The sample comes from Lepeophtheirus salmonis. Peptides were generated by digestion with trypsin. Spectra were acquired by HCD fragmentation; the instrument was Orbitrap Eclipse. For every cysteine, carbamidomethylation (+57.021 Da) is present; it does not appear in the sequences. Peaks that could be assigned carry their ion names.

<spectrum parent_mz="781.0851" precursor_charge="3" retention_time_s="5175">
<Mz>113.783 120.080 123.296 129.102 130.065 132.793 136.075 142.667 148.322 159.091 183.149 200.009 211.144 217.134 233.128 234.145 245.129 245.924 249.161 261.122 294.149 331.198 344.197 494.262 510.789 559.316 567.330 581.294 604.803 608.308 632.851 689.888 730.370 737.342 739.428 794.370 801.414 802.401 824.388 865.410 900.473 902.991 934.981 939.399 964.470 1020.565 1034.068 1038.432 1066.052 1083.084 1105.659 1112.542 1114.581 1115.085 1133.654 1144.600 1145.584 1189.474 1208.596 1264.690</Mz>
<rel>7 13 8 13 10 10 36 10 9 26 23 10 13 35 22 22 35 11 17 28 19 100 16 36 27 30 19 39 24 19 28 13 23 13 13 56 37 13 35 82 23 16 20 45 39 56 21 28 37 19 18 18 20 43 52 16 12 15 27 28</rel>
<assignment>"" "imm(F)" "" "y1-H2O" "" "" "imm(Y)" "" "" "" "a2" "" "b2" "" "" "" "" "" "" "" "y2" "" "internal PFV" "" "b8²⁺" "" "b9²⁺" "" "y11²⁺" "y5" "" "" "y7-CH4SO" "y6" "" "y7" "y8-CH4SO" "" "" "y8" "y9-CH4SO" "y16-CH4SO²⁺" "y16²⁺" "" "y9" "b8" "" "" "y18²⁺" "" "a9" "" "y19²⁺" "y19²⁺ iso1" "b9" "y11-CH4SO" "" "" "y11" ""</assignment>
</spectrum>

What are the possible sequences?
IPYVFRPFLPFVAGESNLM[+15.9949]K
Posterior probability: 0.99

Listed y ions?
y2, y5, y6, y7, y8, y9, y11, y16, y18 and y19.

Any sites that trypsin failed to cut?
No site was missed.